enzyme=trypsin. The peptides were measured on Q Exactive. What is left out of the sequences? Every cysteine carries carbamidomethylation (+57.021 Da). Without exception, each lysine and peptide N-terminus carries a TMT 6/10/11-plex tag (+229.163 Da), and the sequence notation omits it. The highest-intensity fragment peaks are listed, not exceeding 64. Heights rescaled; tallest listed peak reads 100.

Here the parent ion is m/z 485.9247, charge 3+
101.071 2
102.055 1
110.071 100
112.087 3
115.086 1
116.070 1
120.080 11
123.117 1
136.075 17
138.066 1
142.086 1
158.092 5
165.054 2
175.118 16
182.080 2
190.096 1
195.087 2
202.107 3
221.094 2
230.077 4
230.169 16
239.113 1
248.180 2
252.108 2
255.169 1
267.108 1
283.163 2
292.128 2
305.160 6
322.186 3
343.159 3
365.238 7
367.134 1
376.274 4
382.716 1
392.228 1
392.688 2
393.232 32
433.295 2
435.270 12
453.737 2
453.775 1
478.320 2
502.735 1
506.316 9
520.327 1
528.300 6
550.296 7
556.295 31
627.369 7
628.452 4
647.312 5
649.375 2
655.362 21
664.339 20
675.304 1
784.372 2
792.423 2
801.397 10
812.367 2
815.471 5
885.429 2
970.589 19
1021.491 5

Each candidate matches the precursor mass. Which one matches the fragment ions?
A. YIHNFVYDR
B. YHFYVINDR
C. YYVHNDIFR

The answer is C. Series b and y, matched ions: 4 for A, 2 for B and 12 for C.

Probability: 99%
Matched peaks: 175.118 y(1)+ +R; 322.186 y(2)+ +F; 435.270 y(3)+ +I; 550.296 y(4)+ +D; 664.339 y(5)+ +N; 801.397 y(6)+ +H; 393.232 b(1)+ +Y; 556.295 b(2)+ +Y; 655.362 b(3)+ +V; 792.423 b(4)+ +H; 453.737 b(5)++ +N; 1021.491 b(6)+ +D; 158.092 y(1)-NH3+; 305.160 y(2)-NH3+; 647.312 y(5)-NH3+; 784.372 y(6)-NH3+; 392.688 y(6)-NH3++; 502.735 b(6)-NH3++; 365.238 a(1)+; 528.300 a(2)+; 627.369 a(3)+; 230.077 internal-ND; 252.108 internal-HN; 343.159 internal-NDI; 367.134 internal-HND; 110.071 immonium H; 112.087 immonium R-NH3; 120.080 immonium F; 136.075 immonium Y; 230.169 tag ion